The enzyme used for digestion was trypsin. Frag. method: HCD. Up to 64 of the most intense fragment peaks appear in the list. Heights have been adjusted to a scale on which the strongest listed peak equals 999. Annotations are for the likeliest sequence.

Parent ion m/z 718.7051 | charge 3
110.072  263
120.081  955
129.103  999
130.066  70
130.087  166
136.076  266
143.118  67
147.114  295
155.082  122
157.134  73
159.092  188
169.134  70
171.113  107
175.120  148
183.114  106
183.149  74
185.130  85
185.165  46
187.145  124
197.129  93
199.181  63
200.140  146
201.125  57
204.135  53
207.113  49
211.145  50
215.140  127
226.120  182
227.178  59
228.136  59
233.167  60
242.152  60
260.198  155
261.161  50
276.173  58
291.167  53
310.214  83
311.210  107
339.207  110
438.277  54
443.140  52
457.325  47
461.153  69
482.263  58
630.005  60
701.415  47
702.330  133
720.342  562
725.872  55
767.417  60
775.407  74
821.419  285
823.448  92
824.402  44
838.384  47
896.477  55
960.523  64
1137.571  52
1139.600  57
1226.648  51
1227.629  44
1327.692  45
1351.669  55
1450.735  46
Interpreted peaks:
- 147.114: y1
- 482.263: y4
- 291.167: y5²⁺
- 767.417: y6
- 1137.571: y10
- 227.178: b2
- 821.419: b7
- 129.103: y1-H2O
- 130.087: y1-NH3
- 199.181: a2
- 110.072: imm H
- 136.076: imm Y
- 159.092: imm W
Candidate: LLDHLDNPVANNAWVYATK (probable)
Modified residues: none; Monoisotopic mass: 2153.0906 Da; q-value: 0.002; Termini: one end was not made by the enzyme; Residues the ladder does not order: D3-N7, P8-V9, A10-A13, Y16-T18